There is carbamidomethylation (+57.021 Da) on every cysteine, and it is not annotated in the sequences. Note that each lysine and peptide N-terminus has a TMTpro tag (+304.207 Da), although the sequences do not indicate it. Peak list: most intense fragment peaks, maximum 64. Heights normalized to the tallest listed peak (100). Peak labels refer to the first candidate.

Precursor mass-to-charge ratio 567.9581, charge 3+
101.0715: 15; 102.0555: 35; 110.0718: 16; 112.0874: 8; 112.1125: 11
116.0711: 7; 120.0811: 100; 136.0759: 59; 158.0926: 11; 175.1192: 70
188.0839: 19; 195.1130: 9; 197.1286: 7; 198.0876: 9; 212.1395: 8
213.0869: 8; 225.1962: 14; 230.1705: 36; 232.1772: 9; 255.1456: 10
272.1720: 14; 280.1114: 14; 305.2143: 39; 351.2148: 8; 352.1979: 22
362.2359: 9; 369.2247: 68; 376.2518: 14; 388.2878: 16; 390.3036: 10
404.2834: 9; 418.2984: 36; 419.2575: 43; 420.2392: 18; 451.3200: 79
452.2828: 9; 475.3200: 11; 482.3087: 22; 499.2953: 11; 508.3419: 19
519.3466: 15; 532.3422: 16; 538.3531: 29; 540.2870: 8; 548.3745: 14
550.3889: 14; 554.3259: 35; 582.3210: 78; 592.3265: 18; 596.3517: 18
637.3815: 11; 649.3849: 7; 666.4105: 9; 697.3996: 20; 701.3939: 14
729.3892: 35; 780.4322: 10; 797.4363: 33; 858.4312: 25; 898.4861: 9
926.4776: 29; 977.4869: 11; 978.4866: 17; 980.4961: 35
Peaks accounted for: 175.1192 y1 +R; 272.1720 y2 +P; 369.2247 y3 +P; 482.3087 y4 +L; 596.3517 y5 +N; 697.3996 y6 +T; 362.2359 b1 +G; 419.2575 b2 +G; 582.3210 b3 +Y; 729.3892 b4 +F; 858.4312 b5 +E; 158.0926 y1-NH3; 255.1456 y2-NH3; 351.2148 y3-H2O; 352.1979 y3-NH3; 780.4322 y7-CH4SO; 554.3259 a3; 701.3939 a4; 195.1130 int PP; 102.0555 E immonium; 112.0874 R-NH3 immonium; 120.0811 F immonium; 136.0759 Y immonium; 305.2143 tag ion
Best hit: GGYFEM[+15.9949]TNLPPR (0.60); GGYFEM[+15.9949]TNIPPR (0.35)
Measured neutral mass: 1700.852 Da

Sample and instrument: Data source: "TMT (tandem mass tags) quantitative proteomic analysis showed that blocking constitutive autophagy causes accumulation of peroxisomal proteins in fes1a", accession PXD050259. The sample analysed here came from Arabidopsis thaliana. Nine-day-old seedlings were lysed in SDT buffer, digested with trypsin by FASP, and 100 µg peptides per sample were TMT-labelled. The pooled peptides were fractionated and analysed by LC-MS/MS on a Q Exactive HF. Sample details: material: seedlings; medium: MS solid medium. Proteins were cut into peptides with trypsin. Acquisition details: instrument Q Exactive HF, fragmentation HCD.